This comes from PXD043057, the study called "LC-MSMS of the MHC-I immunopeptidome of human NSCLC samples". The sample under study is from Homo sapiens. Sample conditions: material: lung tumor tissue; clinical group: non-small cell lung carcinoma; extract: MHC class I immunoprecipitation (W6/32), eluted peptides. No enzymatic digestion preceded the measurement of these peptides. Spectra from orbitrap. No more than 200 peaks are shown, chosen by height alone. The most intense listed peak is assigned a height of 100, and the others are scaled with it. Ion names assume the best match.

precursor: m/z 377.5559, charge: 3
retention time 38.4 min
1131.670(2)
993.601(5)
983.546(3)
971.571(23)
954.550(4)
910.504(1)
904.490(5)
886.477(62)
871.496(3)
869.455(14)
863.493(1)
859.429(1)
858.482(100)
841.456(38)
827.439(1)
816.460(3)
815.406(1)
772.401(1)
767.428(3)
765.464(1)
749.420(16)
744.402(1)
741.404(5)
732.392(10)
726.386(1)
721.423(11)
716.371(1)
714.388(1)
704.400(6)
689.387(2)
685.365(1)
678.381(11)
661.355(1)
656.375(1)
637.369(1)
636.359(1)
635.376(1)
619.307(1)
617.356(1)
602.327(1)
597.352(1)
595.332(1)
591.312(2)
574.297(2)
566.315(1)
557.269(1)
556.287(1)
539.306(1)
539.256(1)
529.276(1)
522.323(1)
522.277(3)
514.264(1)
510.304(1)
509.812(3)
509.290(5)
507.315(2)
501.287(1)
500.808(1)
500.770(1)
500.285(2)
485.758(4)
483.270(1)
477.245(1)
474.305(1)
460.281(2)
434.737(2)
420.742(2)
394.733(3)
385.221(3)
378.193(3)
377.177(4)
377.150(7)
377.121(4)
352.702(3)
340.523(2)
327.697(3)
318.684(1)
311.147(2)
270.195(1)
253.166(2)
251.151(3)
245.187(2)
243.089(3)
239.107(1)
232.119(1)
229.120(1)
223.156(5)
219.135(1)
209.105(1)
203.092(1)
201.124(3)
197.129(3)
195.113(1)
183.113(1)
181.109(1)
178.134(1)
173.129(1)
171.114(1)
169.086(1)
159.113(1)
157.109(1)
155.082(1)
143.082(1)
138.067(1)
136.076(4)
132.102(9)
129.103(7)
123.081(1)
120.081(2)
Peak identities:
y(1)+: 132.102
y(2)+: 245.187
y(8)+: 993.601
b(2)+: 251.151
b(4)+: 522.277
b(5)+: 678.381
b(6)+: 749.420
b(7)+: 886.477
b(8)++: 500.285
y(7)-NH3+: 863.493
b(5)-NH3+: 661.355
b(6)-NH3+: 732.392
b(7)-NH3+: 869.455
b(7)-H2O++: 434.737
a(2)+: 223.156
a(6)+: 721.423
a(7)+: 858.482
int IRD: 385.221
Call: HIRDRAHIL, 99%
Elemental formula: C49H83N19O12; Calculated monoisotopic mass: 1129.6469 Da; Matched intensity: 54%; Bond coverage: 7 of 8; Organism: Homo sapiens; Precursor neutral mass: 1129.646 Da; Order not fixed by the main ion series: R3-D4